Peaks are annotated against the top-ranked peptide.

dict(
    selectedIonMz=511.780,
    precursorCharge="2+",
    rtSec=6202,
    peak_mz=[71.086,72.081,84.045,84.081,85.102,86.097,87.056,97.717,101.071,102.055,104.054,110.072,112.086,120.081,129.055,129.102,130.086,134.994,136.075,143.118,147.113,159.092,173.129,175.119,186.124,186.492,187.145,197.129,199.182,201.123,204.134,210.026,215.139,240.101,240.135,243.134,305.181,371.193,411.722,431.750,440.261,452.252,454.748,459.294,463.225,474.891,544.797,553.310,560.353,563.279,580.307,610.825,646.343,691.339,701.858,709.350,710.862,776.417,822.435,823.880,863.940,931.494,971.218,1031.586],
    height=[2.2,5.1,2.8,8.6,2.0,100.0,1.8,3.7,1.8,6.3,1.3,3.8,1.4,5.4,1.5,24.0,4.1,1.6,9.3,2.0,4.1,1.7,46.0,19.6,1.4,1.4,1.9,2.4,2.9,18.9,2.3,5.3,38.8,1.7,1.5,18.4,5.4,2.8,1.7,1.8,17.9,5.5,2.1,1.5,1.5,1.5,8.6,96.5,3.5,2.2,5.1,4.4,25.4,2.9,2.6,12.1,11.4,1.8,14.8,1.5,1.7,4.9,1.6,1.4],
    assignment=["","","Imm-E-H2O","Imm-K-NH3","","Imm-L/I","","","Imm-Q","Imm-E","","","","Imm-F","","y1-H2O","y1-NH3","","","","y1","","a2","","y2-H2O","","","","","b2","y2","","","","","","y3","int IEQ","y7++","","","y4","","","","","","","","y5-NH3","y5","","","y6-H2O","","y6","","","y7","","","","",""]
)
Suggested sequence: SLIEQFTGK [0.99]
Monoisotopic mass: 1021.5444 Da; Bond coverage: 7 of 8; Protein: Phenol-soluble modulin alpha 1 peptide (psmA1, P0C7Y6); Location: 13-21; Species: Staphylococcus aureus; Residues the ladder does not order: S1-L2

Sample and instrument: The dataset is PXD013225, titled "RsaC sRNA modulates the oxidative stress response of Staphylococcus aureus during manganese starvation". The analysed material came from Staphylococcus aureus. Experimental condition: material: cytoplasmic proteins; method: label-free nanoLC-MS/MS. Digestion: trypsin.